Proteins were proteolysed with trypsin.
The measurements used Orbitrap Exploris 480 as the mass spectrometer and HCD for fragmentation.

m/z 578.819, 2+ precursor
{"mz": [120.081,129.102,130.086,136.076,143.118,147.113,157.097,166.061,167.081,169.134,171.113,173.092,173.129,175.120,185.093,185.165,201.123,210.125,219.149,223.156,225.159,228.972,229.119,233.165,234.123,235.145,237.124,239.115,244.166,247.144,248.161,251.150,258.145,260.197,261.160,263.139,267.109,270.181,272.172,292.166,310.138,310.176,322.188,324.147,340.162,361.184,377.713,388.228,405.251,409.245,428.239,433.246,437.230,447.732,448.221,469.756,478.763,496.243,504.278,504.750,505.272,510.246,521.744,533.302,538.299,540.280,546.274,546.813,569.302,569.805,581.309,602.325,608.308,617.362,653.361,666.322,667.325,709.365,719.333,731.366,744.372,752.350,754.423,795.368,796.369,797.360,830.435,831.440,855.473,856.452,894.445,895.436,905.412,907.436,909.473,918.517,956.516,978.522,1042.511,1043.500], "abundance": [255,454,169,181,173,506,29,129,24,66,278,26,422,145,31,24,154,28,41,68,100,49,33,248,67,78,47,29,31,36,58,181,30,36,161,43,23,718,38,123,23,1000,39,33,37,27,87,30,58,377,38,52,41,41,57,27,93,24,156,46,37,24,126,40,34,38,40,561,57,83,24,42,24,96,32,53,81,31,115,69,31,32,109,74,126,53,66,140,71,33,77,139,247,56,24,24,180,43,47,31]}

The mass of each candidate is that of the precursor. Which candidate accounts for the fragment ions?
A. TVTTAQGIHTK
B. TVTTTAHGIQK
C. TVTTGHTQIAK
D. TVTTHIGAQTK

D; TVTTHIGAQTK.

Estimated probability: 99%
Fragment ions: 147.113 -> y1+ +K, 248.161 -> y2+ +T, 504.278 -> y5+ +GAQ, 617.362 -> y6+ +I, 754.423 -> y7+ +H, 377.713 -> y7++, 855.473 -> y8+ +T, 428.239 -> y8++, 956.516 -> y9+ +T, 478.763 -> y9++, 201.123 -> b2+ +TV, 540.280 -> b5+ +TTH, 653.361 -> b6+ +I, 909.473 -> b9+ +GAQ, 129.102 -> y1-H2O+, 130.086 -> y1-NH3+, 469.756 -> y9-H2O++, 173.129 -> a2+, 340.162 -> internal TTH